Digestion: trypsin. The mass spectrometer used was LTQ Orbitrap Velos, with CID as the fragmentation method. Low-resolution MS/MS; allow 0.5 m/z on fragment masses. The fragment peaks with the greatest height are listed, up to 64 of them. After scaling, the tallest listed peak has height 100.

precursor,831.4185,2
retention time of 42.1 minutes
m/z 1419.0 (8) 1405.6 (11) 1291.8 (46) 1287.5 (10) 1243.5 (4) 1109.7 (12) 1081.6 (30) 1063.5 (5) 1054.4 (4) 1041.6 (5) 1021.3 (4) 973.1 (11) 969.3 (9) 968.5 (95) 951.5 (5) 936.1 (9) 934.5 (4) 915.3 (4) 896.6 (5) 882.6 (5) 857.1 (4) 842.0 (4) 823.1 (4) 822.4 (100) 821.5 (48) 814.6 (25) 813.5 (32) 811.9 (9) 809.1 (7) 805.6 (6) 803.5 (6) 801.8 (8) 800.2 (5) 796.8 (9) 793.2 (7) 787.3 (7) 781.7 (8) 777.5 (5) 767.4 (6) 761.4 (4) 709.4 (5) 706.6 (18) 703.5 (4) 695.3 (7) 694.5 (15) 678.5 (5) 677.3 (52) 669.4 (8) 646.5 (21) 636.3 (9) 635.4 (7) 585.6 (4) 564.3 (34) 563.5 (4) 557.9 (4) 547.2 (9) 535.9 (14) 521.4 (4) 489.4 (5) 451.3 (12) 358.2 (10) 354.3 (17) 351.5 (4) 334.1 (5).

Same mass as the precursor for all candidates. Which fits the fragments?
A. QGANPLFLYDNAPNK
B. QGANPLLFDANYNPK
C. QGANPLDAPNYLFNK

(B)
Totals of matched b and y ions: 9 for A, 14 for B and 7 for C.

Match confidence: confident, 99%
Annotated peaks: 354.3 -> b4-NH3; 358.2 -> y3; 451.3 -> b5-NH3; 521.4 -> y4; 563.5 -> b6-H2O; 564.3 -> b6-NH3; 635.4 -> y5; 646.5 -> y11^2; 694.5 -> b7; 695.3 -> b7 13C; 703.5 -> y12^2; 706.6 -> y6; 767.4 -> y14^2; 803.5 -> y7-H2O; 813.5 -> a8; 821.5 -> y7; 822.4 -> parent-H2O^2; 951.5 -> y8-NH3; 968.5 -> y8; 969.3 -> y8 13C; 1063.5 -> y9-H2O; 1081.6 -> y9; 1291.8 -> y11; 1405.6 -> y12